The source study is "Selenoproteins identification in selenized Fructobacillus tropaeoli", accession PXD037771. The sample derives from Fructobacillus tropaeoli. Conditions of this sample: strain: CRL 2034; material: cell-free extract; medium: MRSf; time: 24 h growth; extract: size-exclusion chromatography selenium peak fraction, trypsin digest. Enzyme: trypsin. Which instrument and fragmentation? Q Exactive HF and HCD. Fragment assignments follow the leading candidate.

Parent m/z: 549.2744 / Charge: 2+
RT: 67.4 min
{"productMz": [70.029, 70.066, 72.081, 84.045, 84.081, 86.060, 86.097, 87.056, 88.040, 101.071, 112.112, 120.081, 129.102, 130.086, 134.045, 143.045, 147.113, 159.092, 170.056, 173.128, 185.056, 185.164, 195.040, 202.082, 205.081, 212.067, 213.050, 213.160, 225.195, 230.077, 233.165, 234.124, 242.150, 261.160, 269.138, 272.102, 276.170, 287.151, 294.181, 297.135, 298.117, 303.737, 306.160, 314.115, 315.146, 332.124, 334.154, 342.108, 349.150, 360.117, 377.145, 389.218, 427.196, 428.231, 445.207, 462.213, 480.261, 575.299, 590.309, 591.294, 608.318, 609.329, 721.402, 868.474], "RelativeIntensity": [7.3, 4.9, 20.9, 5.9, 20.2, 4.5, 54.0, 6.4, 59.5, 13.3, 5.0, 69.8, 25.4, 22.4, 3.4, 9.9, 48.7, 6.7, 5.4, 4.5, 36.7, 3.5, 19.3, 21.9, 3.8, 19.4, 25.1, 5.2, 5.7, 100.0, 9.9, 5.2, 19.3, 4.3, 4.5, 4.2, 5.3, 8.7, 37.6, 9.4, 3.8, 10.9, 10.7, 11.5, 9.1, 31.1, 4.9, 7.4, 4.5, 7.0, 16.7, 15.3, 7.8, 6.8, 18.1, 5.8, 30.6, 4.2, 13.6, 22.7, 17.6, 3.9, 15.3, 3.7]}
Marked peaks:
ion	m/z
y1	147.113
y2	294.181
y3	480.261
y4	608.318
y5	721.402
y6	868.474
b2	230.077
b3	377.145
y1-H2O	129.102
y1-NH3	130.086
y2-H2O	276.170
y4-H2O	590.309
y4-NH3	591.294
b2-H2O	212.067
b2-NH3	213.050
b3-NH3	360.117
a1	88.040
a2	202.082
a3	349.150
int(FL-CO)	233.165
int(LQ)	242.150
int(FL)	261.160
int(QW-CO)	287.151
int(WF-CO)	306.160
int(QW)	315.146
int(WF)	334.154
int(FLQ)	389.218
int(LQW)	428.231
int(QWF)	462.213
int(FLQW)	575.299
imm(Q-NH3)	84.045
imm(K-NH3)	84.081
imm(L/I)	86.097
imm(N)	87.056
imm(Q)	101.071
imm(F)	120.081
imm(W)	159.092
Candidate sequences:
  DNFLQWFK, 0.99
Modifications: none | Calculated mass: 1096.5342 Da | Mass error: +0.1 ppm | Matched intensity: 75% | Neutral mass: 1096.534 Da | Order not fixed by the main ion series: D1-N2